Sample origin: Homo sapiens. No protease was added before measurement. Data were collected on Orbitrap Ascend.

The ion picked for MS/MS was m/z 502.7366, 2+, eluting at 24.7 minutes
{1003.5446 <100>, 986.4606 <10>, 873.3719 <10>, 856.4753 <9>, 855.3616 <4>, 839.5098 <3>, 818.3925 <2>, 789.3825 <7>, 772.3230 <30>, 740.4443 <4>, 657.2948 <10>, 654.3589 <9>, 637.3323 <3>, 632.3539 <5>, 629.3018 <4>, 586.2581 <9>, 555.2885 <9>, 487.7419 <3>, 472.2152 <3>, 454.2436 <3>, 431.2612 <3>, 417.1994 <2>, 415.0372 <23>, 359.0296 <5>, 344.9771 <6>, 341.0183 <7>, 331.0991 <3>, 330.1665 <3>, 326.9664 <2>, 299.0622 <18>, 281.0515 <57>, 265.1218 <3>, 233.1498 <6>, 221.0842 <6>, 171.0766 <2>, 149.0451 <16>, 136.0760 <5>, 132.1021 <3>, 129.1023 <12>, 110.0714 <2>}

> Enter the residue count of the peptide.
9 residues in total.

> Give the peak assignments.
132.1021 (y1), 233.1498 (y2), 330.1665 (y3-18), 472.2152 (b4), 586.2581 (b5), 629.3018 (a6), 657.2948 (b6), 772.3230 (b7), 855.3616 (b8-18), 873.3719 (b8)

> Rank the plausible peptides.
RAEDNADTL (0.99)

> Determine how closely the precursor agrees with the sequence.
The m/z calculates to 502.7358, so the error is +1.6 ppm.